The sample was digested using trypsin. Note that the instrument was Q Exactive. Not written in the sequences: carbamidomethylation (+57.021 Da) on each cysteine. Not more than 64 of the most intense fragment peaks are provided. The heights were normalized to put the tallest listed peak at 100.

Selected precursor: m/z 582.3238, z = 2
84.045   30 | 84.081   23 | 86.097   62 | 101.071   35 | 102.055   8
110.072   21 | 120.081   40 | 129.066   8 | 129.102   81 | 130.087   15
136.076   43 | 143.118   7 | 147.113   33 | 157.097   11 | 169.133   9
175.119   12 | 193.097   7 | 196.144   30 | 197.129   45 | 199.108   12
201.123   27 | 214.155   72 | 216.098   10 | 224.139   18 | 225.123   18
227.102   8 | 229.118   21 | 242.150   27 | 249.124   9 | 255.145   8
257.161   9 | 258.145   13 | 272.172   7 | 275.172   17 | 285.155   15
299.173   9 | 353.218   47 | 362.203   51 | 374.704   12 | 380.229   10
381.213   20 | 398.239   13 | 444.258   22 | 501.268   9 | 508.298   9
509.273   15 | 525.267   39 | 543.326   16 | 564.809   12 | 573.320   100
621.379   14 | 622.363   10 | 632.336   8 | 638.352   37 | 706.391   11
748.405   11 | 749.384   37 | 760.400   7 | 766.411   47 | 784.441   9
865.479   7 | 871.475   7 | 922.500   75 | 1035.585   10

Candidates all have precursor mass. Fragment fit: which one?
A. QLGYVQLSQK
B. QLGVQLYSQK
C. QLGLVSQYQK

QLGVQLYSQK, labeled B. Matched b and y ions per candidate: 8 for A, 12 for B and 7 for C.

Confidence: 0.99
Fragment annotation: Imm-Q-NH3 84.045, Imm-K-NH3 84.081, Imm-L/I 86.097, a1 101.071, y1-H2O 129.102, y1-NH3 130.087, Imm-Y 136.076, y1 147.113, int. GV 157.097, a2 214.155, int. SQ 216.098, b2-H2O 224.139, b2-NH3 225.123, b2 242.150, y2-H2O 257.161, y2-NH3 258.145, y2 275.172, int. GVQ 285.155, b3 299.173, y3 362.203, y6-H2O 2+ 374.704, b4-H2O 380.229, b4-NH3 381.213, b4 398.239, b5-NH3 509.273, y4 525.267, parent-H2O 2+ 573.320, b6-NH3 622.363, y5 638.352, y6-H2O 748.405, y6-NH3 749.384, y6 766.411, b7-H2O 784.441, y7 865.479, b8-H2O 871.475, y8 922.500, y9 1035.585